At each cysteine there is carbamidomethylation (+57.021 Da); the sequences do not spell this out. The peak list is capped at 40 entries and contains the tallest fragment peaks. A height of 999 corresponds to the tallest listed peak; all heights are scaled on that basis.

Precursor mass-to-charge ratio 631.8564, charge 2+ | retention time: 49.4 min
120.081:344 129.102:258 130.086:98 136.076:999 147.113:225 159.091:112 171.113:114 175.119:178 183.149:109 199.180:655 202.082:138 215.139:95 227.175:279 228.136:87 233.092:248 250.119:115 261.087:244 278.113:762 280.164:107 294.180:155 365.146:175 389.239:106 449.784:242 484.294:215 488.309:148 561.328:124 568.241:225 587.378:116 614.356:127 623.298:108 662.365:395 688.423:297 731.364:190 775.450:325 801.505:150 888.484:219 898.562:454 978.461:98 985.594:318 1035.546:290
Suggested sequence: YNSPLTVVLEK (confidence 0.99)
PTMs: none | Precursor error: +5.1 ppm | Source protein: Uridine 5'-monophosphate synthase (PSYICH_LOCUS11791, A0A9P0GGE8) | Protein positions: 425-435
Peak annotations: Y immonium at 136.076, b2 at 278.113, y8 at 898.562, y9 at 985.594, y6 at 688.423, y1-H2O at 129.102, b2-NH3 at 261.087, y8²⁺ at 449.784, y1 at 147.113, y9-H2O²⁺ at 484.294, b3 at 365.146, y7 at 801.505, y4 at 488.309, internal NS at 202.082, y5 at 587.378, a2 at 250.119, y3 at 389.239, y1-NH3 at 130.086, internal LT at 215.139

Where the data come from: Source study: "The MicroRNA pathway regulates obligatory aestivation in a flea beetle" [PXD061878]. Sample from Psylliodes chrysocephalus. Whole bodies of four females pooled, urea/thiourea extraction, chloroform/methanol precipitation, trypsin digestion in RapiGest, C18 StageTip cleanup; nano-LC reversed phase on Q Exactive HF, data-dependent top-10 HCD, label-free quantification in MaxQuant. Conditions of this sample: material: whole body, adult females (pool of 4). The proteins were cleaved with trypsin. Dissociation method: HCD.